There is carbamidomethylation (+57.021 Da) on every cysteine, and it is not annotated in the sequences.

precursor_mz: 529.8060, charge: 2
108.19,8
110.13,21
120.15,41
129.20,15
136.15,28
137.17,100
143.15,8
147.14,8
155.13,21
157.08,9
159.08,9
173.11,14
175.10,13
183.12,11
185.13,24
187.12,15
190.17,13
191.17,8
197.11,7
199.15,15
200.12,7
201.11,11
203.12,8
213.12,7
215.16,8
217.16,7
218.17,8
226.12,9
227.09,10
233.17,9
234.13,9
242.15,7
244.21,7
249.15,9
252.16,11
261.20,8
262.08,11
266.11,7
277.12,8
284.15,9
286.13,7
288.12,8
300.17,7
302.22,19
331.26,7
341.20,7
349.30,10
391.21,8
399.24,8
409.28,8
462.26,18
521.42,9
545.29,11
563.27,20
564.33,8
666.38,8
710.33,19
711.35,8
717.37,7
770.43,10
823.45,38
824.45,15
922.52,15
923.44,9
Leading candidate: K(+8.01)VLFTCFK(+8.01)
Match confidence: 99%
Formula: C38[13C]12H79N7[15N]4O11S
Calculated mass: 1057.5965 Da
Bond coverage: 7 of 7
Neutral mass: 1057.597 Da
Order not fixed by the main ion series: none
Fragment assignments:
y1-H2O 137.17
imm(F) 120.15
y6 823.45
y1 155.13
y4 563.27
y2 302.22
y5 710.33
y3 462.26
y6 isotope 824.45
y7 922.52
y4-H2O 545.29
b3 349.30
y2-H2O 284.15
y7 isotope 923.44
b2-H2O 218.17
y5 isotope 711.35
y4 isotope 564.33
b3-H2O 331.26

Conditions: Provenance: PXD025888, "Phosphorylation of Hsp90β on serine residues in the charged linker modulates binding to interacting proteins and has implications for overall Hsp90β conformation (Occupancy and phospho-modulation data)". Sample origin: Homo sapiens. What were the spectra measured on? Orbitrap Fusion. Fragment masses are of low resolution, good to about 0.5 m/z.